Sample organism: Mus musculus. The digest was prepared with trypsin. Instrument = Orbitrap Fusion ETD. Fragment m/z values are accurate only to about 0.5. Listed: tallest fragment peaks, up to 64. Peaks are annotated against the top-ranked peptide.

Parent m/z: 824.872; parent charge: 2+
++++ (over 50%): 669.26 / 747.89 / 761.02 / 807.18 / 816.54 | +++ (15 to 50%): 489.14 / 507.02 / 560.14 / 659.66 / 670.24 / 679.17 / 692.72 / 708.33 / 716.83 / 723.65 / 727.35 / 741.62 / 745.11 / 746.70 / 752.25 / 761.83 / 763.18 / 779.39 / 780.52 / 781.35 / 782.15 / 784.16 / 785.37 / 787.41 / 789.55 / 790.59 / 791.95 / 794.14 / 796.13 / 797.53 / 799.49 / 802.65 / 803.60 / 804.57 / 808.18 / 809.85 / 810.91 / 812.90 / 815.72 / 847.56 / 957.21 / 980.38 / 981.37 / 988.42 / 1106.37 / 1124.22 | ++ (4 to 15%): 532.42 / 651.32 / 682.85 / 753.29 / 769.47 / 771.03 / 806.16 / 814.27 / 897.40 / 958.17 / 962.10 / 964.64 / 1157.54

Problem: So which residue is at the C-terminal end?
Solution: Lysine, symbol K.

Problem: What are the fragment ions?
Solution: 532.42 y5; 669.26 y6; 670.24 y6 13C; 752.25 b6; 815.72 prec-H2O++; 897.40 y8; 980.38 b8; 981.37 b8 13C; 1157.54 y10

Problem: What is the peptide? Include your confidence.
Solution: SEDC[Carbamidomethyl]FILDHGRDGK, 99%

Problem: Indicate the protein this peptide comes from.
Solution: Gelsolin (Gsn, P13020), residues 326 to 339.

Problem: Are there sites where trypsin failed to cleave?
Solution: Missed cleavages: 1; C-terminal to R11.